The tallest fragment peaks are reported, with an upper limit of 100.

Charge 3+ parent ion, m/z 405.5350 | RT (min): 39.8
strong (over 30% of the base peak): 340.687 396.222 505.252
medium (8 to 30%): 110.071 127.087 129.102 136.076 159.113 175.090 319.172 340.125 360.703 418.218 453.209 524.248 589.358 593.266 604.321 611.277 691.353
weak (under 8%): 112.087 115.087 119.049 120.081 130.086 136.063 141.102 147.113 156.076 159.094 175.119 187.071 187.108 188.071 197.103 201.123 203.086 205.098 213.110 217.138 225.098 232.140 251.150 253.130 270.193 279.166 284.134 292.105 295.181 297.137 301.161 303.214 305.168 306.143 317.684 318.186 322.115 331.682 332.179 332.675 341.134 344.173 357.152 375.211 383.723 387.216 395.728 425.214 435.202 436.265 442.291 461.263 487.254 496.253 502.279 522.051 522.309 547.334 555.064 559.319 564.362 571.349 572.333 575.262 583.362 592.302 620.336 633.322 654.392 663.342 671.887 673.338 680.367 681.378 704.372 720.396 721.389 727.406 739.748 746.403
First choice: HSDIASVSGRW, high
Molecular formula: C52H79N17O17
Calculated mass: 1213.5840 Da
Precursor mass error: -0.7 ppm
Backbone bonds with an ion: 8 of 10
Protein's organism: Homo sapiens
Order not shown by the fragments: H1-S2, G9-R10
Peak assignments:
505.252 → y(4)
110.071 → imm H
453.209 → b(4)
593.266 → b(6)-H2O
691.353 → y(6)
524.248 → b(5)
340.125 → b(3)
418.218 → y(3)
604.321 → y(5)
611.277 → b(6)
425.214 → a(4)
225.098 → b(2)
344.173 → y(2)-NH3
301.161 → internal SGR
197.103 → a(2)
322.115 → b(3)-H2O
112.087 → imm R-NH3
253.130 → y(4)++
297.137 → b(6)-H2O++
435.202 → b(4)-H2O
496.253 → a(5)
205.098 → y(1)
673.338 → y(6)-H2O
159.094 → imm W
306.143 → b(6)++

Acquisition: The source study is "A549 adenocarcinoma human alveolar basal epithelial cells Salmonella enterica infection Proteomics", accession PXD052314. The study covers Escherichia coli and Homo sapiens. Conditions of this sample: strain: A549; material: cells. The workflow contained no protease digestion step. Mass spectrometer Orbitrap Exploris 480, fragmentation HCD.